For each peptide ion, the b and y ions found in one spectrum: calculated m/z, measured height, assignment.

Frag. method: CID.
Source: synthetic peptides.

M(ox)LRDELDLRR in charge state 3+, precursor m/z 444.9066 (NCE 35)
166.114:1% y2^2+
175.119:10% y1
209.118:1% b3^2+
222.656:100% y3^2+
261.127:1% b2
266.631:1% b4^2+
280.169:2% y4^2+
331.152:1% b5^2+
331.220:1% y2
336.711:17% y5^2+
387.694:1% b6^2+
401.233:16% y6^2+
417.228:1% b3
445.208:1% b7^2+
458.746:1% y7^2+
501.750:1% b8^2+
532.255:10% b4
536.797:1% y8^2+
559.331:1% y4
579.800:3% b9^2+
593.339:1% y9^2+
661.297:7% b5
672.415:1% y5
774.381:1% b6
801.458:1% y6
889.408:29% b7
1002.492:1% b8

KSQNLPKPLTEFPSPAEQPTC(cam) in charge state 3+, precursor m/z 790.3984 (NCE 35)
280.096:1% y2
286.164:1% b5^2+
344.193:1% b3
377.149:11% y3
398.737:1% b7^2+
458.236:1% b4
505.208:2% y4
554.330:1% b10^2+
571.320:3% b5
618.851:3% b11^2+
634.250:1% y5
668.373:2% b6
692.385:11% b12^2+
705.287:1% y6
740.912:1% b13^2+
796.468:1% b7
802.340:3% y7
851.411:1% y15^2+
868.473:5% b16^2+
889.372:2% y8
893.520:1% b8
899.938:1% y16^2+
932.994:21% b17^2+
956.480:1% y17^2+
986.425:3% y9
997.023:100% b18^2+
1006.604:2% b9
1045.549:2% b19^2+
1077.530:1% y19^2+
1096.073:18% b20^2+
1107.652:1% b10
1133.493:1% y10
1236.695:1% b11
1262.536:1% y11
1363.583:1% y12
1383.763:2% b12
1567.848:1% b14
1573.720:1% y14
1735.938:1% b16

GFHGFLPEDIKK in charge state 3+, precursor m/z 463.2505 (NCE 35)
138.108:1% y2^2+
147.113:4% y1
194.650:4% y3^2+
200.092:1% b4^2+
205.097:5% b2
252.163:4% y4^2+
273.627:1% b5^2+
275.208:3% y2
316.684:100% y5^2+
330.169:12% b6^2+
342.156:14% b3
365.211:87% y6^2+
378.695:18% b7^2+
388.292:8% y3
399.178:5% b4
421.753:4% y7^2+
443.216:12% b8^2+
495.287:3% y8^2+
500.730:4% b9^2+
503.319:19% y4
523.798:30% y9^2+
546.246:8% b5
557.272:8% b10^2+
592.327:42% y10^2+
621.319:4% b11^2+
632.361:17% y5
659.330:60% b6
665.861:2% y11^2+
729.414:48% y6
756.383:1% b7
842.498:1% y7
885.425:2% b8
989.567:1% y8
1000.452:1% b9
1046.588:1% y9
1113.536:2% b10

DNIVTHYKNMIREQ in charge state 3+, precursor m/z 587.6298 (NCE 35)
230.077:25% b2
273.156:1% y4^2+
276.119:1% y2
338.676:1% y5^2+
343.161:12% b3
395.697:1% y6^2+
422.203:1% b7^2+
432.220:6% y3
442.230:6% b4
459.745:7% y7^2+
486.251:3% b8^2+
541.277:14% y8^2+
543.272:11% b9^2+
543.277:11% b5
545.304:16% y4
608.793:4% b10^2+
609.806:9% y9^2+
660.330:45% y10^2+
665.335:4% b11^2+
676.345:11% y5
680.336:3% b6
709.864:100% y11^2+
743.385:4% b12^2+
766.406:77% y12^2+
790.388:21% y6
807.906:13% b13^2+
823.428:2% y13^2+
843.400:4% b7
918.483:3% y7
971.495:5% b8
1081.546:3% y8
1085.537:1% b9
1216.578:1% b10
1218.605:1% y9
1319.652:1% y10
1329.662:1% b11

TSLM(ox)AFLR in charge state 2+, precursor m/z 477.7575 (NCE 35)
175.119:11% y1
189.087:11% b2
288.203:13% y2
302.171:4% b3
327.176:3% y5^2+
383.718:100% y6^2+
427.234:10% y7^2+
435.271:22% y3
449.206:15% b4
506.309:42% y4
520.244:5% b5
653.344:57% y5
667.312:5% b6
766.428:43% y6
780.396:8% b7
853.460:4% y7

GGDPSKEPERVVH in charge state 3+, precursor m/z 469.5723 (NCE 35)
156.077:21% y1
230.077:15% b3
255.145:8% y2
255.661:8% y4^2+
320.182:1% y5^2+
327.130:4% b4
336.153:1% b7^2+
354.214:2% y3
368.709:100% y6^2+
384.680:7% b8^2+
414.162:5% b5
433.230:6% y7^2+
449.201:11% b9^2+
497.277:19% y8^2+
510.315:6% y4
527.252:4% b10^2+
540.793:37% y9^2+
542.257:6% b6
576.786:9% b11^2+
589.320:85% y10^2+
626.320:48% b12^2+
639.357:3% y5
646.833:14% y11^2+
671.299:21% b7
675.344:1% y12^2+
736.410:19% y6
768.352:1% b8
865.453:5% y7
897.395:2% b9
993.548:1% y8
1053.496:1% b10
1080.580:1% y9

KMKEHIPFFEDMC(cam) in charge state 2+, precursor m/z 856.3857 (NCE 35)
260.143:1% b2
310.089:2% y2
384.215:1% b6^2+
388.238:1% b3
425.116:1% y3
506.276:1% b8^2+
517.280:1% b4
554.159:3% y4
579.810:1% b9^2+
598.249:1% y9^2+
644.331:3% b10^2+
654.339:6% b5
662.770:1% y10^2+
701.227:4% y5
701.845:10% b11^2+
726.818:2% y11^2+
767.365:100% b12^2+
767.423:100% b6
792.338:7% y12^2+
848.295:3% y6
864.476:1% b7
945.348:53% y7
1011.544:6% b8
1058.432:4% y8
1158.613:6% b9
1195.491:11% y9
1287.655:4% b10
1324.534:1% y10
1402.682:6% b11
1452.629:1% y11
1533.723:4% b12
1583.669:1% y12

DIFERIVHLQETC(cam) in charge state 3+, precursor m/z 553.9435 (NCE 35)
179.048:11% y1
229.118:3% b2
280.096:4% y2
331.169:1% b5^2+
376.187:2% b3
387.711:1% b6^2+
394.174:1% y6^2+
409.139:2% y3
437.245:2% b7^2+
500.250:5% y8^2+
505.229:4% b4
537.197:10% y4
562.317:2% b9^2+
578.301:1% y9^2+
626.346:9% b10^2+
650.281:4% y5
661.330:2% b5
690.867:10% b11^2+
716.356:20% y11^2+
741.391:100% b12^2+
772.898:3% y12^2+
774.414:1% b6
787.340:1% y6
873.483:1% b7
886.409:1% y7
1010.542:1% b8

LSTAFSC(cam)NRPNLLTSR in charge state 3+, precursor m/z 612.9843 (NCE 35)
175.119:1% y1
201.123:3% b2
262.151:1% y2
295.187:1% y5^2+
302.171:4% b3
352.208:1% y6^2+
363.199:2% y3
373.208:5% b4
400.735:2% y7^2+
476.283:2% y4
478.785:4% y8^2+
519.245:3% b9^2+
520.277:7% b5
535.807:13% y9^2+
567.772:2% b10^2+
589.367:5% y5
607.309:3% b6
615.822:1% y10^2+
624.793:1% b11^2+
659.338:66% y11^2+
681.335:2% b12^2+
703.410:1% y6
732.872:100% y12^2+
767.339:1% b7
768.391:37% y13^2+
788.401:1% b14^2+
800.462:8% y7
818.915:79% y14^2+
862.431:22% y15^2+
881.382:1% b8
956.564:1% y8
1037.483:1% b9
1070.607:1% y9
1317.669:1% y11

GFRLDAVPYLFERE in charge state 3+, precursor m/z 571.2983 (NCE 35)
205.097:1% b2
217.106:1% y3^2+
290.640:1% y4^2+
295.158:1% b5^2+
304.162:1% y2
330.677:1% b6^2+
347.182:2% y5^2+
361.198:1% b3
380.211:5% b7^2+
428.714:3% y6^2+
428.737:3% b8^2+
433.204:3% y3
474.282:1% b4
477.240:100% y7^2+
510.269:6% b9^2+
526.774:1% y8^2+
562.293:1% y9^2+
580.273:13% y4
589.309:1% b5
640.345:3% b11^2+
660.346:2% b6
676.348:1% y11^2+
693.357:4% y5
704.867:2% b12^2+
754.399:1% y12^2+
759.415:35% b7
782.917:12% b13^2+
856.420:2% y6
856.468:2% b8
953.473:9% y7
1019.531:1% b9
1132.615:1% b10

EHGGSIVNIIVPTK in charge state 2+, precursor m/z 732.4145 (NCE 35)
248.160:4% y2
267.109:13% b2
324.130:4% b3
345.213:100% y3
381.152:2% b4
442.284:1% y8^2+
444.282:47% y4
454.235:1% b9^2+
468.184:4% b5
510.777:1% b10^2+
542.342:1% y10^2+
557.366:19% y5
560.311:1% b11^2+
581.268:6% b6
599.364:2% y12^2+
608.838:1% b12^2+
659.362:2% b13^2+
667.893:21% y13^2+
670.450:9% y6
680.336:9% b7
784.493:28% y7
794.379:3% b8
883.561:37% y8
907.463:14% b9
996.645:16% y9
1020.547:29% b10
1083.677:11% y10
1119.616:68% b11
1140.699:12% y11
1197.720:78% y12
1216.668:1% b12
1317.716:2% b13
1334.779:1% y13

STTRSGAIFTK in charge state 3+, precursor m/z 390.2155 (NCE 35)
147.113:1% y1
189.087:9% b2
198.118:1% y3^2+
223.622:1% b4^2+
248.160:1% y2
254.660:3% y4^2+
267.138:1% b5^2+
290.135:1% b3
290.179:1% y5^2+
295.648:1% b6^2+
318.689:1% y6^2+
331.167:1% b7^2+
395.229:6% y3
440.256:2% y8^2+
446.236:1% b4
490.780:100% y9^2+
508.313:4% y4
511.767:1% b10^2+
533.268:1% b5
541.304:5% y10^2+
579.350:2% y5
590.289:1% b6
636.372:1% y6
661.326:2% b7
723.404:1% y7
774.410:1% b8
921.479:1% b9